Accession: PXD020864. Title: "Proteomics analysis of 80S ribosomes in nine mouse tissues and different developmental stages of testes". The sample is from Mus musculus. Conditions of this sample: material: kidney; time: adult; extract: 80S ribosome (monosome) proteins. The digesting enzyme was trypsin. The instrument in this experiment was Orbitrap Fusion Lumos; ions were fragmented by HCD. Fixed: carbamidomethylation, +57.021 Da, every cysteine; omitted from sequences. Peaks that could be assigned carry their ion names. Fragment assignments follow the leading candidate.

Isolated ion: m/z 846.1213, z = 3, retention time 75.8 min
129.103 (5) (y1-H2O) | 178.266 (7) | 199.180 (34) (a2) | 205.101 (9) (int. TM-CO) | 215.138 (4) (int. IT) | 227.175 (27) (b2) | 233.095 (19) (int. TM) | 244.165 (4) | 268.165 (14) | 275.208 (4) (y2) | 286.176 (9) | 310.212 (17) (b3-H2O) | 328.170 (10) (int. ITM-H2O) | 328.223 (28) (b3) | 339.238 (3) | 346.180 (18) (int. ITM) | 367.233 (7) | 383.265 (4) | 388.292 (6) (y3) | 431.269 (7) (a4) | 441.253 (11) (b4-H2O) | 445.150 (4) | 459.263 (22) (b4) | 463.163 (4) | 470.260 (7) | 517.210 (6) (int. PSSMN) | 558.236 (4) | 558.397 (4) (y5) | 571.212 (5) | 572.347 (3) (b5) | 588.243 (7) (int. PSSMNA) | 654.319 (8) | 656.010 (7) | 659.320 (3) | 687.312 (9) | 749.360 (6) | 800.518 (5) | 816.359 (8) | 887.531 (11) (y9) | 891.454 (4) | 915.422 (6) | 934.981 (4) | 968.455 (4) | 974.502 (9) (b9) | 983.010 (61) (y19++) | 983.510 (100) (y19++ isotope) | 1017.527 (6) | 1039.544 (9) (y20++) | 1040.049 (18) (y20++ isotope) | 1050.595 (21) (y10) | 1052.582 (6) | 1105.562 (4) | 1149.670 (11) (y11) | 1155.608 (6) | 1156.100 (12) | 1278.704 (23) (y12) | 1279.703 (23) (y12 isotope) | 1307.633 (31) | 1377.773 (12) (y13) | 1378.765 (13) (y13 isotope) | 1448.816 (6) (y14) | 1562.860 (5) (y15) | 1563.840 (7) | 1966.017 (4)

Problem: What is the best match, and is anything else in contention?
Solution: {"IITMLPSSMNAVEVYSGANGILKK": "99%"}

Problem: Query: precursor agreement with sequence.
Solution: Theoretical m/z 846.1220; mass error -0.8 ppm.